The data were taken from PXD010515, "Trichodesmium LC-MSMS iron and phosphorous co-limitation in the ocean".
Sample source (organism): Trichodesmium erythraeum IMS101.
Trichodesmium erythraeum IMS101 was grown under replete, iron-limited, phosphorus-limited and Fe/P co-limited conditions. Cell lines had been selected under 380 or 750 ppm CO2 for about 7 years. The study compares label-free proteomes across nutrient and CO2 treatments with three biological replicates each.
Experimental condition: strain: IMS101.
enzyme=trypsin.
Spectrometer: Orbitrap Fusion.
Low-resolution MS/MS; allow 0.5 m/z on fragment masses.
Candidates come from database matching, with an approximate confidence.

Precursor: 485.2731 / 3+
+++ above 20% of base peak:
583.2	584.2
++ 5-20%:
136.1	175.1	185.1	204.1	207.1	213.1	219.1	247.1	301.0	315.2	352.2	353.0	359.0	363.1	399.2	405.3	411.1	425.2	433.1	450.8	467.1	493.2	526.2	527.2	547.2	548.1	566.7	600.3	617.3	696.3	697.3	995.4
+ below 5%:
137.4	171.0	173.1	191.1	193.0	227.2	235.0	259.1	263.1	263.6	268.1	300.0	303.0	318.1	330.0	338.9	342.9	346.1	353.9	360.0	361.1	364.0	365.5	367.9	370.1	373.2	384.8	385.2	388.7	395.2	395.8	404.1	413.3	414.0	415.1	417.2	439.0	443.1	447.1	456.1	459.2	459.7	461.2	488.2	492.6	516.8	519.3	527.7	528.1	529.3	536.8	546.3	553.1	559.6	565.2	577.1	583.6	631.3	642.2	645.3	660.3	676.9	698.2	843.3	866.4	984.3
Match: FVIVEGLLGYSTR
Confidence: 99%
Share of listed intensity explained: 35%; Backbone bonds with an ion: 9 of 12; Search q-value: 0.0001; Species: Trichodesmium erythraeum; Observed mass: 1452.797 Da; Order not fixed by the main ion series: F1-V2, I3-V4, S11-T12
Interpreted peaks: 175.1 (y1) | 363.1 (y3) | 526.2 (y4) | 583.2 (y5) | 696.3 (y6) | 866.4 (y8) | 995.4 (y9) | 247.1 (b2) | 459.2 (b4) | 645.3 (b6) | 565.2 (y5-H2O) | 219.1 (a2) | 136.1 (imm Y) | 364.0 (y3 isotope) | 697.3 (y6 isotope)